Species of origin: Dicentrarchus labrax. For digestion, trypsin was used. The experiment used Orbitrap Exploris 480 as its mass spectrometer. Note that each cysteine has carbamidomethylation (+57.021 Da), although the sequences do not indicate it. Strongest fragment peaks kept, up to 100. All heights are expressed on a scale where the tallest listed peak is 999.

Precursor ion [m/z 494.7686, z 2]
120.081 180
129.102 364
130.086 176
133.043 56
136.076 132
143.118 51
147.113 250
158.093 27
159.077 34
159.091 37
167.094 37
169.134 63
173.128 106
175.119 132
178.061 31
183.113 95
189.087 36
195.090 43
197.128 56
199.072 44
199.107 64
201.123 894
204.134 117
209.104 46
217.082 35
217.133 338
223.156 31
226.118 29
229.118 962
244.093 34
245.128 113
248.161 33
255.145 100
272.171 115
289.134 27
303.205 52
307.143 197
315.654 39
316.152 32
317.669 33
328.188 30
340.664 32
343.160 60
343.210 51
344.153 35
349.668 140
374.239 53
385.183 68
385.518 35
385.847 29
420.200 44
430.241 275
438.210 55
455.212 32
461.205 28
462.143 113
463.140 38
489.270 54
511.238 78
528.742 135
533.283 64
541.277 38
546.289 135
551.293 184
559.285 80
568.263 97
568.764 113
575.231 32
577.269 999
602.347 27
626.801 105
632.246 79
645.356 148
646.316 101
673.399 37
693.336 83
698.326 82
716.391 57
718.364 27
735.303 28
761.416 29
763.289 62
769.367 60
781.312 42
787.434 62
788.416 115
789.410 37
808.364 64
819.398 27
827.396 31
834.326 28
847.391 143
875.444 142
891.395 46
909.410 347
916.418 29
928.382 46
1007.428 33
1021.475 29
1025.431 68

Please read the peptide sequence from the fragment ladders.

Charge 2+ and m/z 494.7686 put the neutral mass of the precursor at 987.523 Da.

Stepping through the y ions from the C-terminus, beginning from water plus a proton (19.018):
y1 147.113: +128.095 = K
y3 374.239: +227.126 = possibly A + R, or L/I + N, or Q + V (order not shown)
y4 489.270: +115.031 = D
y5 602.347: +113.077 = L/I
y6 673.399: +71.052 = A
y7 788.416: +115.017 = D
y8 875.444: +87.028 = S
Gap from the last y ion to MH+: 113.09 = L/I

b series (read from the N-terminus; start 1.007, a proton):
b2 201.123: +200.116 = possibly L/I + S, or T + V (order not shown)
b3 316.152: +115.029 = D

Combined: LSDALD[227.126]K. These steps give only the mass of each gap. Mass does not tell L from I, so L stands for either.

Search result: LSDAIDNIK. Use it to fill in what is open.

Gap 227.126 -> NI (227.127)
Total: 987.524 Da calculated, 987.523 Da from the precursor.

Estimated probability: 99%
Annotation:
| m/z | ion |
|---|---|
| 147.11 | y1 |
| 374.24 | y3 |
| 489.27 | y4 |
| 602.35 | y5 |
| 673.40 | y6 |
| 788.42 | y7 |
| 875.44 | y8 |
| 201.12 | b2 |
| 316.15 | b3 |
| 129.10 | y1-H2O |
| 130.09 | y1-NH3 |
| 328.19 | y6-H2O^2+ |
| 183.11 | b2-H2O |
| 173.13 | a2 |